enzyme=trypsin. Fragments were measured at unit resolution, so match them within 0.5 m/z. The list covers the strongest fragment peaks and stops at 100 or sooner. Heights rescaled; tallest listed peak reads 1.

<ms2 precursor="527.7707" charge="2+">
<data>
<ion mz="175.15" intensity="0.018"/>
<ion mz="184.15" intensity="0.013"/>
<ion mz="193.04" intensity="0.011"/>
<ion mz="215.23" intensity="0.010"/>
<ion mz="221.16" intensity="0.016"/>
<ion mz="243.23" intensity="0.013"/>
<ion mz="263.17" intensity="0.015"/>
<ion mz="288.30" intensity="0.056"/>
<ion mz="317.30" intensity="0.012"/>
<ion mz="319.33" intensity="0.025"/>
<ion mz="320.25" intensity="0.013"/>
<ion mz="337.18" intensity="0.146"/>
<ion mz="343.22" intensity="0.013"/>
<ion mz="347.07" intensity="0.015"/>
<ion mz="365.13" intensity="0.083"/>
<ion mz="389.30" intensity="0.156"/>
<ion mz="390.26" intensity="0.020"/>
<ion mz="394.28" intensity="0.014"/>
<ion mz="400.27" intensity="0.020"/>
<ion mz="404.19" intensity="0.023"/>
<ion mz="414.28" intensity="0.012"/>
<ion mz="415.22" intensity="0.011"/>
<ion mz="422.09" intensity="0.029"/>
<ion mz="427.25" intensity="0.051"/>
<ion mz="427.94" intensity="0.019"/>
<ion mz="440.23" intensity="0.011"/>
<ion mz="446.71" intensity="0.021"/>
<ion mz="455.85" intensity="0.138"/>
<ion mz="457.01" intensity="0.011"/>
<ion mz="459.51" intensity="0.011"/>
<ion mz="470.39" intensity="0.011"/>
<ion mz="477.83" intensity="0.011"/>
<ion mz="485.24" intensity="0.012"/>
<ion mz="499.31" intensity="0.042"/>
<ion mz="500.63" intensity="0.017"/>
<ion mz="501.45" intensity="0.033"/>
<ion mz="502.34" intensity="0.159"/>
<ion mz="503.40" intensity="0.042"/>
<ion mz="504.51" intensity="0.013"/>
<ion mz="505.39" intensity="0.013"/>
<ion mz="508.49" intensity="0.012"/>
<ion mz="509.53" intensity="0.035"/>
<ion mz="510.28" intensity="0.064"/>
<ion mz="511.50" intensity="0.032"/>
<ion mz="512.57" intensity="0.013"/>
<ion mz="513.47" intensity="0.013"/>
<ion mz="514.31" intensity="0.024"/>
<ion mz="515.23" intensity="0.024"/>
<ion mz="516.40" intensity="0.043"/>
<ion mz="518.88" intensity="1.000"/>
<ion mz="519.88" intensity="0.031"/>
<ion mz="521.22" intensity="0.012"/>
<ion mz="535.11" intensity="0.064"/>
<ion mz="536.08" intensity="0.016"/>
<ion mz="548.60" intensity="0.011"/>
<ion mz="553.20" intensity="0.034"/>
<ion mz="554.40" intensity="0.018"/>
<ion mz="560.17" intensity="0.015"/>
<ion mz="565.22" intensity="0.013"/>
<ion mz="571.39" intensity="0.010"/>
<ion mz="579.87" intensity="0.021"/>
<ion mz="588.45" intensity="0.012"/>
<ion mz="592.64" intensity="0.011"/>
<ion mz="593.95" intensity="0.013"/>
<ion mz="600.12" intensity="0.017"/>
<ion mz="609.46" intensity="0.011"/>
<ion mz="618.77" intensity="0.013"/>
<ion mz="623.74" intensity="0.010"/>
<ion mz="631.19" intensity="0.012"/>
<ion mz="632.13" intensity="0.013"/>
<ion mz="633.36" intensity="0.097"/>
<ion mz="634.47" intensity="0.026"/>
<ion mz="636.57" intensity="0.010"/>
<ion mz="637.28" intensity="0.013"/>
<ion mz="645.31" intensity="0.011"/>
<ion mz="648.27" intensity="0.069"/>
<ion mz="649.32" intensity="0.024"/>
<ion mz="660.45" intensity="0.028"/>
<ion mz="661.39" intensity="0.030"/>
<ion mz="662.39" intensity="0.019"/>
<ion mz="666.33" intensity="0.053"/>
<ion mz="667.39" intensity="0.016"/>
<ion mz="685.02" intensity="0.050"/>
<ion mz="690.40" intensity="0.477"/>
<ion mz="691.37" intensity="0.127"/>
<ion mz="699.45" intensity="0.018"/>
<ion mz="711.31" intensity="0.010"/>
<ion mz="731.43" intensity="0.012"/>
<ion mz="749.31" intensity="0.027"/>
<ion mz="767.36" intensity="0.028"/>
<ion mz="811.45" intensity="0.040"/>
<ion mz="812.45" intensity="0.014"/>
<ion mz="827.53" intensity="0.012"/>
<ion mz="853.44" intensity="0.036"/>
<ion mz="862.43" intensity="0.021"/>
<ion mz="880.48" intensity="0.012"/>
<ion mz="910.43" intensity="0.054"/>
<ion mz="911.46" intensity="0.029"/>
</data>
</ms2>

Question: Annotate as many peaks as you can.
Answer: 288.30 y2 | 389.30 y3 | 502.34 y4 | 633.36 y5 | 690.40 y6 | 853.44 y7 | 427.25 y7^2 | 910.43 y8 | 455.85 y8^2 | 499.31 y9^2 | 365.13 b4 | 422.09 b5 | 553.20 b6 | 666.33 b7 | 767.36 b8 | 404.19 b5-H2O | 535.11 b6-H2O | 648.27 b7-H2O | 749.31 b8-H2O | 862.43 b9-H2O | 337.18 a4 | 518.88 prec-H2O^2 | 390.26 y3 iso1 | 503.40 y4 iso1 | 536.08 b6-H2O iso1 | 634.47 y5 iso1 | 649.32 b7-H2O iso1 | 667.39 b7 iso1 | 691.37 y6 iso1 | 911.46 y8 iso1

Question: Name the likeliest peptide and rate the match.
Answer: GSGYGMLTIR - 0.99

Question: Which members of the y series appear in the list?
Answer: y2, y3, y4, y5, y6, y7, y8 and y9.

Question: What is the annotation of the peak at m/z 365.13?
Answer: That peak, m/z 365.13, is b4: the first 4 residues (GSGY), charge 1+.

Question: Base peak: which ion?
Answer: The m/z 518.88 peak is prec-H2O^2, meaning the whole peptide after loss of water.